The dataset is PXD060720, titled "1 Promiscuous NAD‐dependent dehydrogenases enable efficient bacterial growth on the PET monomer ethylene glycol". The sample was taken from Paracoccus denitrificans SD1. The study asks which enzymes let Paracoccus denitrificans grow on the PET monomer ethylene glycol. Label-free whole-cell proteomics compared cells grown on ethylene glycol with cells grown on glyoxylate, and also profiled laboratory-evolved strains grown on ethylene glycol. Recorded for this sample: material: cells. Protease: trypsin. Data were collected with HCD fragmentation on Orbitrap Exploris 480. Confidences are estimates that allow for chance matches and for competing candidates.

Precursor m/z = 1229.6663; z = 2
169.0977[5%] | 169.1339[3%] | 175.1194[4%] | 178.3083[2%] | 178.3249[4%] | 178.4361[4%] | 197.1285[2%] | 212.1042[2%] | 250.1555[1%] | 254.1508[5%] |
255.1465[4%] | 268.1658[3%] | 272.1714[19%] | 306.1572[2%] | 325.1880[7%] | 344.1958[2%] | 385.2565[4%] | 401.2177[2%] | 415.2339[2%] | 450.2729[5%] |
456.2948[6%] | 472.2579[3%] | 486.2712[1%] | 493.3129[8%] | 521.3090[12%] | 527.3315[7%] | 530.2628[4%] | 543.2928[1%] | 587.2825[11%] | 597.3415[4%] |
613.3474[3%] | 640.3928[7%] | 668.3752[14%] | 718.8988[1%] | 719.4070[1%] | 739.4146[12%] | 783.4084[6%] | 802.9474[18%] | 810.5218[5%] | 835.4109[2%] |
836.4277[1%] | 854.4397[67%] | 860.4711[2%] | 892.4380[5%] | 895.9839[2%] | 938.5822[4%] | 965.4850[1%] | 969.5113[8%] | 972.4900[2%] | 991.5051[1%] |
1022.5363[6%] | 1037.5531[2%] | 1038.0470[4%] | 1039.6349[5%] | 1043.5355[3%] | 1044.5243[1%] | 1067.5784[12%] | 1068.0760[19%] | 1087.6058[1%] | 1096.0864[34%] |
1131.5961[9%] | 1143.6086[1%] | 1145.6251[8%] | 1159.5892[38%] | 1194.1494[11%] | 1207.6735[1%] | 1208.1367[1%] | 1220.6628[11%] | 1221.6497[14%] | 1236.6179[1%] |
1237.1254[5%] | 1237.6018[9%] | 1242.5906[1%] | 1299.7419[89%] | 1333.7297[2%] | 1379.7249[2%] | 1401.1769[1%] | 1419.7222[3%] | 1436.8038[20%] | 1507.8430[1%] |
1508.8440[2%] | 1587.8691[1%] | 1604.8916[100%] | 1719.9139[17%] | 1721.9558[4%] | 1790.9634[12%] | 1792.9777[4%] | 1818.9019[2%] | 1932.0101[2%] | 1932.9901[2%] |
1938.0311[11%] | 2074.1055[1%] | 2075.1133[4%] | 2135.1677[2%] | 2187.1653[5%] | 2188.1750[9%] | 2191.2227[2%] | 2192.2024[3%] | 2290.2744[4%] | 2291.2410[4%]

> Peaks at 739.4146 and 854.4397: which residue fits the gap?
The distance between the peaks is 115.0251, which fits the residue mass of aspartate (D), 115.0269.

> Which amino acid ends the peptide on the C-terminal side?
The residue is arginine (R).

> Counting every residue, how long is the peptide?
Residues: 24.

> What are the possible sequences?
APVGPVFADPAHPYTQGLLAAIPR
Reliability: 99%
Not ruled out: none in contention

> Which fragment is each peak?
y15+ (1604.8916), y12+ (1299.7419), b9+ (854.4397), b12+ (1159.5892), y21++ (1096.0864), y13+ (1436.8038), y20++ isotope (1068.0760), y2+ (272.1714), y15++ (802.9474), y16+ (1719.9139), b7+ (668.3752), b6+ (521.3090), b8+ (739.4146), y17+ (1790.9634), y20++ (1067.5784), y23++ (1194.1494), y18+ (1938.0311), precursor-H2O++ (1220.6628), a12+ (1131.5961), b22+ isotope (2188.1750), a6+ (493.3129), y22++ (1145.6251), y18++ (969.5113), b4+ (325.1880), y5+ (527.3315), b11+ (1022.5363), y4+ (456.2948), b22+ (2187.1653), y8+ (810.5218), int. PVGPV (450.2729), y10+ (1039.6349), int. PVG (254.1508), b2+ (169.0977), int. PVFAD (530.2628), y3+ (385.2565), y1+ (175.1194), y9+ (938.5822), int. PVGPVF (597.3415), y2-NH3+ (255.1465), b21++ isotope (1038.0470), int. PV-CO (169.1339), b14+ (1419.7222), b3+ (268.1658), b21++ (1037.5531), y14+ isotope (1508.8440), b19+ (1932.0101), y17++ (895.9839), int. PAH (306.1572), int. GPVF (401.2177), b18+ (1818.9019), y16++ (860.4711), int. PV (197.1285), int. PVFA (415.2339), int. PVF (344.1958), y13++ isotope (719.4070), y14+ (1507.8430), b3-H2O+ (250.1555), b9-H2O+ (836.4277), y15-NH3+ (1587.8691), b21+ (2074.1055), y13++ (718.8988)

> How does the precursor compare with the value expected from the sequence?
The calculated m/z is 1229.6657, so the error is +0.5 ppm.

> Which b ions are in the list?
b2, b3, b4, b6, b7, b8, b9, b11, b12, b14, b18, b19, b21 and b22.

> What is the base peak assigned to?
m/z 1604.8916: y15+, the last 15 residues (PAHPYTQGLLAAIPR), charge 1+.